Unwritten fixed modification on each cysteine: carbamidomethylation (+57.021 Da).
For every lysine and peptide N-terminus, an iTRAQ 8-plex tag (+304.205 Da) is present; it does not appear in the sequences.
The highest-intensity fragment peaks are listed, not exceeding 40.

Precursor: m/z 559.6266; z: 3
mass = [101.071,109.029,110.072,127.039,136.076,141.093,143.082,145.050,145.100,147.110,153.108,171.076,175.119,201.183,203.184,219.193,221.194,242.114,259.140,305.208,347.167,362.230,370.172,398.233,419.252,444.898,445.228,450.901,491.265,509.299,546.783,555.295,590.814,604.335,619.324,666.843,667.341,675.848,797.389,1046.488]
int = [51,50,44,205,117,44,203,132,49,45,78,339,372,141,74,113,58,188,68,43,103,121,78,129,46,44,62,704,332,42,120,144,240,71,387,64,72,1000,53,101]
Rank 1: NQGYINEEHLR
Reliability: tentative, 45%
Observed mass: 1675.858 Da
What each peak is: 175.119 is y1, 136.076 is imm. Y, 604.335 is b3, 797.389 is y6, 101.071 is imm. Q, 419.252 is b1, 110.072 is imm. H

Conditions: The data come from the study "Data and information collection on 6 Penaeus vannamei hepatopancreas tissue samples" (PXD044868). Species of origin: Penaeus vannamei. Sample conditions: material: hepatopancreas; treatment: white spot syndrome virus infection; time: 12 h post infection. Proteins were proteolysed with trypsin. Mass spectrometer: Q Exactive HF.